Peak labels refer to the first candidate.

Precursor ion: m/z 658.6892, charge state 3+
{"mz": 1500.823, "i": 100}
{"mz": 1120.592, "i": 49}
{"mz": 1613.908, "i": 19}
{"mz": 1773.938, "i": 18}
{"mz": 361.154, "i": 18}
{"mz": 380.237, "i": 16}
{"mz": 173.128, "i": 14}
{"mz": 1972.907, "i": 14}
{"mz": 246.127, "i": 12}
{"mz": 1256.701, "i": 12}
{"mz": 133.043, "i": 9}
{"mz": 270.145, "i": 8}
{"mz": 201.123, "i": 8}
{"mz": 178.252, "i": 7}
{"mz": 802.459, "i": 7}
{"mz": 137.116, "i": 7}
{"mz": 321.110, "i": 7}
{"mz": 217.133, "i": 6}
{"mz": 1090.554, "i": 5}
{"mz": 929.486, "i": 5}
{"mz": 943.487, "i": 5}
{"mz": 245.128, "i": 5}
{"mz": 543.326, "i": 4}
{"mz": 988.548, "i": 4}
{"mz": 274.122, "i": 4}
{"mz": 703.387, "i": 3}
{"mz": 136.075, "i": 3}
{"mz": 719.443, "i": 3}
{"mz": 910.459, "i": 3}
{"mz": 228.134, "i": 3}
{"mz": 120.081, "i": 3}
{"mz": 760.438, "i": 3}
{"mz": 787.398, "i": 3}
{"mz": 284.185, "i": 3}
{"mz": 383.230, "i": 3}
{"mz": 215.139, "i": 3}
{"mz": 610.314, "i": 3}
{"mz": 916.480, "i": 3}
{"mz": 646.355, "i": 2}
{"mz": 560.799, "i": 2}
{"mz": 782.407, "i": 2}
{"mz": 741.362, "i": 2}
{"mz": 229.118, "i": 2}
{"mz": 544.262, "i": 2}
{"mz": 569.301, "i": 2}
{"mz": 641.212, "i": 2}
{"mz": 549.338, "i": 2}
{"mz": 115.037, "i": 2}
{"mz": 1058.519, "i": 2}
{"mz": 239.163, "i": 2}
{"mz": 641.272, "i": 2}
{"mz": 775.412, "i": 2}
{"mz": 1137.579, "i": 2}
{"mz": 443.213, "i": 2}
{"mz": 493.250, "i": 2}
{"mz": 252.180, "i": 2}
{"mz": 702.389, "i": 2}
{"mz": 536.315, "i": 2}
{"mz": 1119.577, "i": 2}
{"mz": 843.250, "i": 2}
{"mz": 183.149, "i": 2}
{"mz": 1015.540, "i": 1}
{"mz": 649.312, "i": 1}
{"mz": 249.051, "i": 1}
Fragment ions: y4 380.237, y8 910.459, y10 +PL 1120.592, y10²⁺ 560.799, y11 +K[Label:13C(6)15N(2)] 1256.701, y12²⁺ +F 702.389, y13 +P 1500.823, y14 +I 1613.908, y15 +C[Carbamidomethyl] 1773.938, b2 +SL 201.123, b3 +C[Carbamidomethyl] 361.154, y1-H2O 137.116, a2 173.128, internal PF-CO 217.133, internal PF 245.128, internal LC[Carbamidomethyl]-CO 246.127, internal LC[Carbamidomethyl] 274.122, internal FK[Label:13C(6)15N(2)] 284.185, internal PLC[Carbamidomethyl]ELQ 741.362, imm(F) 120.081, imm(C(cam)) 133.043
Likeliest peptide: SLC[Carbamidomethyl]IPFK[Label:13C(6)15N(2)]PLC[Carbamidomethyl]ELQPGAK[Label:13C(6)15N(2)]
Chance of being right: 99%
Formula: C76[13C]12H144N18[15N]4O24S2
Error: +0.4 ppm
Matched intensity: 69%
Backbone bonds with an ion: 8 of 16
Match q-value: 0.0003
From protein: Bifunctional glutamate/proline--tRNA ligase (EPRS1, P07814)
Organism: Homo sapiens
Order not shown by the fragments: S1-L2, P8-L9, C10-Q13, P14-K17

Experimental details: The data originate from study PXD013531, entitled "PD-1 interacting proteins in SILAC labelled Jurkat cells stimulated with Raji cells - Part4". Sample source (organism): Homo sapiens. Conditions of this sample: strain: Jurkat T cells with heavy-labelled Raji B cells; material: PD-1-OST affinity-purified complexes from cell lysate; extract: Strep-Tactin affinity purification. Peptides were generated by digestion with trypsin. The instrument in this experiment was Orbitrap Fusion Lumos. Where isotope peaks gave a fragment's charge, it was converted to its singly charged m/z.